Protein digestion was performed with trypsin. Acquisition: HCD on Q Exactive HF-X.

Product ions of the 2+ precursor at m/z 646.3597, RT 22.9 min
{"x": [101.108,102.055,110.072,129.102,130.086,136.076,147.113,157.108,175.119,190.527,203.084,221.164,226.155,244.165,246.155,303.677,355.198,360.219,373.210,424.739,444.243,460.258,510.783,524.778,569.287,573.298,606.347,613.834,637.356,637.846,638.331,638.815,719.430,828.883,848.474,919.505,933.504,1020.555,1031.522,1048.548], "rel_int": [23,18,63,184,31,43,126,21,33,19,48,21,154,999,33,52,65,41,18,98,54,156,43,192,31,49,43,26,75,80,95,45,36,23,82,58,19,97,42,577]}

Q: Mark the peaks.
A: 101.11 (imm K) | 102.06 (imm E) | 110.07 (imm H) | 129.10 (y1-18) | 130.09 (y1-17) | 147.11 (y1) | 226.16 (y2-18) | 244.17 (y2) | 303.68 (b6^2) | 355.20 (y3-18) | 360.22 (b7^2) | 373.21 (y3) | 424.74 (b8^2) | 444.24 (y4) | 460.26 (b9^2) | 524.78 (b10^2) | 606.35 (b6) | 637.36 (precursor-18^2) | 637.85 (precursor-17^2) | 719.43 (b7) | 848.47 (b8) | 919.51 (b9) | 1020.56 (a10) | 1031.52 (b10-17) | 1048.55 (b10)

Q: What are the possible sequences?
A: RALGAHLEAEPK
Probability correct: 0.99
Other possibilities: none

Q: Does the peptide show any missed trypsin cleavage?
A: After R1; 1 in total.

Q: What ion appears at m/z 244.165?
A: The ion y2 accounts for m/z 244.165: the last 2 residues (PK), charge 1+.

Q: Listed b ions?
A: b6, b7, b8, b9 and b10.

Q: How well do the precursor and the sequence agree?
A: Compared with the calculated m/z (646.3595), the error amounts to +0.3 ppm.